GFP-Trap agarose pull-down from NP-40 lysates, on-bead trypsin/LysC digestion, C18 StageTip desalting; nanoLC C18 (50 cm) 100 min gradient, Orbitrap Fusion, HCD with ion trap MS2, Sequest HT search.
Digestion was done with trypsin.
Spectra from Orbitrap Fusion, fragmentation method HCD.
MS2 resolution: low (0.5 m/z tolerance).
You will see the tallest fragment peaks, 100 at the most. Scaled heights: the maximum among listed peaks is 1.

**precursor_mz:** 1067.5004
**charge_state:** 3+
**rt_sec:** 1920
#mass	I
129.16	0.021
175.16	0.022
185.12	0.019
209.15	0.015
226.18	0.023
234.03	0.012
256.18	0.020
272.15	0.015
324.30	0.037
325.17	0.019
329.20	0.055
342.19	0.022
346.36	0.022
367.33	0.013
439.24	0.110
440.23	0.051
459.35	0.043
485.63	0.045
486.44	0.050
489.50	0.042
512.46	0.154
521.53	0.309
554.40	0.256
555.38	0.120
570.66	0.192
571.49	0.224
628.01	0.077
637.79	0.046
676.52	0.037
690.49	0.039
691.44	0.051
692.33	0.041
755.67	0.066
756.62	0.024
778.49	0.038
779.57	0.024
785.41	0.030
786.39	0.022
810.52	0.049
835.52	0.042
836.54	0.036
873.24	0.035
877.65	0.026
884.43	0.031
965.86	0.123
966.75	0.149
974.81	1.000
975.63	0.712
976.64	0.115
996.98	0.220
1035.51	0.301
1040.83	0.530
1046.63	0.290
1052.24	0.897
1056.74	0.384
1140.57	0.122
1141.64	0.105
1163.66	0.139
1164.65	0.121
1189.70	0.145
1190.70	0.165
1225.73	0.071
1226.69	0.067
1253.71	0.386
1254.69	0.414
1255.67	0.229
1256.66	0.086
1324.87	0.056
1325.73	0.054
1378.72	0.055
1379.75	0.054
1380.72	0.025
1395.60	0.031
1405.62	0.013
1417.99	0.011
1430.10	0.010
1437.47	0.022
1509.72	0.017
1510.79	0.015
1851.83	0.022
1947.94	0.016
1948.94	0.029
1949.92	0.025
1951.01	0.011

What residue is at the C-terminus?
Arginine, i.e. R.

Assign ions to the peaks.
175.16: y1 +R | 272.15: y2 +P | 329.20: y3 +G | 554.40: y5 +PQ | 691.44: y6 +H | 346.36: y6^2 | 778.49: y7 +S | 835.52: y8 +G | 1163.66: y12 | 1378.72: y14 +SQ | 1509.72: y15 +M | 755.67: y15^2 | 877.65: y17^2 +ED | 1947.94: y19 +PP | 974.81: y19^2 | 209.15: b2 +AH | 521.53: b9^2 | 1140.57: b10 +V | 570.66: b10^2 | 1253.71: b11 +L | 439.24: y4-H2O | 512.46: b9-H2O^2 | 1225.73: a11 | 965.86: y19-H2O^2 or y19-NH3^2 | 555.38: y5+i | 779.57: y7+i | 1141.64: b10+i | 1164.65: y12+i | 1379.75: y14+i | 1510.79: y15+i

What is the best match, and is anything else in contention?
AHREM(+15.99)LESAVLPPEDMSQSGPSGSHPQGPR (99%)

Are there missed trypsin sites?
Total missed: 1 (after R3).

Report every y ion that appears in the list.
y1, y2, y3, y5, y6, y7, y8, y12, y14, y15, y17 and y19.